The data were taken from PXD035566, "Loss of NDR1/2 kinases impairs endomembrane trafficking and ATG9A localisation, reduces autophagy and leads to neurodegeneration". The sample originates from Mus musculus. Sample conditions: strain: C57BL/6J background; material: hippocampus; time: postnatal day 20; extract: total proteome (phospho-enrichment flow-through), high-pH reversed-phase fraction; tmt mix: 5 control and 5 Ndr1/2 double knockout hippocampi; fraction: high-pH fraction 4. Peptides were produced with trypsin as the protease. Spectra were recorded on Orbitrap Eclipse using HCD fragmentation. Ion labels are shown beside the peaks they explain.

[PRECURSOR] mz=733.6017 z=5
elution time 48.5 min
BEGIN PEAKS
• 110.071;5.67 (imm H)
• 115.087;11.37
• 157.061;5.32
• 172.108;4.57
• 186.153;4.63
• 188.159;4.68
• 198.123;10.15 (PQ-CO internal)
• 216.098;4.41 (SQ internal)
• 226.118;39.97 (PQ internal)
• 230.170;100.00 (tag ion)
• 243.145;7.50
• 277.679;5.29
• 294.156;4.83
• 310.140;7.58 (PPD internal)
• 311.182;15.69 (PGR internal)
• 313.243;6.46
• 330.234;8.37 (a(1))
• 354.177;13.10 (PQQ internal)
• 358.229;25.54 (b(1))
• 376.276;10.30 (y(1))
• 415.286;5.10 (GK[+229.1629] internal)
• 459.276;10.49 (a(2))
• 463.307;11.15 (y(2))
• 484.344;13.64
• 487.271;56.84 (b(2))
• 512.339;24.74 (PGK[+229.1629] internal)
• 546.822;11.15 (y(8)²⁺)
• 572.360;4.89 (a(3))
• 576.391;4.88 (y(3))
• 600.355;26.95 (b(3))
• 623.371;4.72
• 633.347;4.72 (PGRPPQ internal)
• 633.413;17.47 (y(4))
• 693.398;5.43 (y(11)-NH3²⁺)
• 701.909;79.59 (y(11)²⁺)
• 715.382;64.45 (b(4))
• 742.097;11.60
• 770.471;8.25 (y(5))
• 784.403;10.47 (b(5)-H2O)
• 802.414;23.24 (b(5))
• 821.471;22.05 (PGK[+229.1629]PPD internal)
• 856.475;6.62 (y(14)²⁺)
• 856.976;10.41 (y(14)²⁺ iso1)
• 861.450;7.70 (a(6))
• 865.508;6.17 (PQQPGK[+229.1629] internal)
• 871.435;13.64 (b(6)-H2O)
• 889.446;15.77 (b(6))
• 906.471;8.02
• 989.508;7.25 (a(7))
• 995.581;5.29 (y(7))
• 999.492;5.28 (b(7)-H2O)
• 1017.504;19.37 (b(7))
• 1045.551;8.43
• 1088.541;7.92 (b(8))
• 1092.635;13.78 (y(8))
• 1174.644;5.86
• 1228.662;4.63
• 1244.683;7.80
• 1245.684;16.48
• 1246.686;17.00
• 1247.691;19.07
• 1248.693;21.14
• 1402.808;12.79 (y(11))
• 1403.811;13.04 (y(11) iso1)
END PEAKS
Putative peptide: [+229.1629]-QELDSSQAPQQPGK[+229.1629]PPDPGRPPQHGLSK[+229.1629]
Est. probability: 0.99
Runners-up: none close
Share of listed intensity explained: 80% | Bonds covered: 17 of 27 | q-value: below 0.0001 | Taxon: Mus musculus | Precursor neutral mass: 3662.972 Da